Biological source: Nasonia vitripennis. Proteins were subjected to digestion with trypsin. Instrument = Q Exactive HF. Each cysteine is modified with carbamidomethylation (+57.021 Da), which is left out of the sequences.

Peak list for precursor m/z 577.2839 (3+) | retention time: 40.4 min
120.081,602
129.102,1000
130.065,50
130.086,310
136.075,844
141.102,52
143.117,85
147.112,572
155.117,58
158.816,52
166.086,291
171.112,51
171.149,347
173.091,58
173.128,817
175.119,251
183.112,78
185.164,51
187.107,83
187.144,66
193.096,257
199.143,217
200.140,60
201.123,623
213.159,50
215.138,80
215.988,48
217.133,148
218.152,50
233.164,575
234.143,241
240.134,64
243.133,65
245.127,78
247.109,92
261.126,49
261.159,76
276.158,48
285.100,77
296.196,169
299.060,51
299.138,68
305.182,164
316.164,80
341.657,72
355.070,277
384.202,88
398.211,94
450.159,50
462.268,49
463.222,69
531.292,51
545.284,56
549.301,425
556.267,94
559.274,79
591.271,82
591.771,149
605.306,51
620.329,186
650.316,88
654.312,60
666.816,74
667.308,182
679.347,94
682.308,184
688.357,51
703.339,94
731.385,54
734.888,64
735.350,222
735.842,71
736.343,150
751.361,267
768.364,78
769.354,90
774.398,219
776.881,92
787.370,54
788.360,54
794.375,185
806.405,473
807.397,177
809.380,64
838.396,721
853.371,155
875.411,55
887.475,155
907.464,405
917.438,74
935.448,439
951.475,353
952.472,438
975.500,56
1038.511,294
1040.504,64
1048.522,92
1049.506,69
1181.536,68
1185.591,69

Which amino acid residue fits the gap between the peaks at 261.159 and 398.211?
A gap of 137.052 fits histidine (H), residue mass 137.059.

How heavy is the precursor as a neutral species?
The expression (m/z − 1.00728) × 3 evaluates to 1728.830 Da.

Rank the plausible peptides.
LFHM[Oxidation]HLEGEAPFASK (99%)

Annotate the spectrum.
120.081 (F immonium); 129.102 (y1-H2O+); 130.086 (y1-NH3+); 147.112 (y1+); 233.164 (a2+); 234.143 (y2+); 261.159 (b2+); 305.182 (y3+); 316.164 (int APF); 341.657 (b5++); 398.211 (b3+); 531.292 (y5-H2O+); 549.301 (y5+); 591.271 (b10++); 620.329 (y6+); 654.312 (a5+); 666.816 (y12++); 682.308 (b5+); 703.339 (y13-CH4SO++); 731.385 (y7-H2O+); 735.350 (y13++); 806.405 (y8+); 917.438 (y9-H2O+); 935.448 (y9+); 1048.522 (y10+); 1181.536 (b10+); 1185.591 (y11+)

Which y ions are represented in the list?
y1, y2, y3, y5, y6, y8, y9, y10, y11, y12 and y13.

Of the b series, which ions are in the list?
b2, b3, b5 and b10.